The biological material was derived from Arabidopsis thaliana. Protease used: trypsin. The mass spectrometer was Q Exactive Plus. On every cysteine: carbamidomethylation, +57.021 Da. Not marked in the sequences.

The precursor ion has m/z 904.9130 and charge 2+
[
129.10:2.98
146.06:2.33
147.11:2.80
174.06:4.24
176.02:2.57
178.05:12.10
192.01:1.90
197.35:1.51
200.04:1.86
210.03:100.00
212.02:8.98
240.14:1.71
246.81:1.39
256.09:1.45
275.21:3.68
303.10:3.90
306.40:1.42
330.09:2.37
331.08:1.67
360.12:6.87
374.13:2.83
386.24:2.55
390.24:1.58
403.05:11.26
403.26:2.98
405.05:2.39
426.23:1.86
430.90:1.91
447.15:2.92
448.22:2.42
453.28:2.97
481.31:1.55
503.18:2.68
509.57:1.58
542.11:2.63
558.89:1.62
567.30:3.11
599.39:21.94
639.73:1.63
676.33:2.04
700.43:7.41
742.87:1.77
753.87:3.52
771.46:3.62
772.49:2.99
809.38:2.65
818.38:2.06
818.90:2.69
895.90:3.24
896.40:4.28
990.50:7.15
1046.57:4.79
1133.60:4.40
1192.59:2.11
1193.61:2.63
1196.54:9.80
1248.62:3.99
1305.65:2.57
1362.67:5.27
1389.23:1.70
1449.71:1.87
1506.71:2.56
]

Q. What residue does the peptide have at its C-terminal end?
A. K (lysine).

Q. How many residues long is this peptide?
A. Length: 18 residues.

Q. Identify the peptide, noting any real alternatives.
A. [Acetyl]-MEGSGGDSGSMATPVQKK
Confidence: 0.99

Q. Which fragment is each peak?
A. 129.10: y(1)-18 | 146.06: a(1) | 147.11: y(1) | 174.06: b(1) | 275.21: y(2) | 303.10: b(2) | 360.12: b(3) | 386.24: y(3)-17 | 403.26: y(3) | 426.23: int. TPVQ | 447.15: b(4) | 453.28: int. PVQK | 567.30: y(11)^2 | 599.39: y(5) | 700.43: y(6) | 753.87: y(16)^2 | 809.38: y(17)-18^2 | 818.38: y(17)^2 | 895.90: p-18^2 | 896.40: p-17^2 | 1046.57: y(10) | 1133.60: y(11) | 1248.62: y(12) | 1305.65: y(13) | 1362.67: y(14) | 1449.71: y(15) | 1506.71: y(16)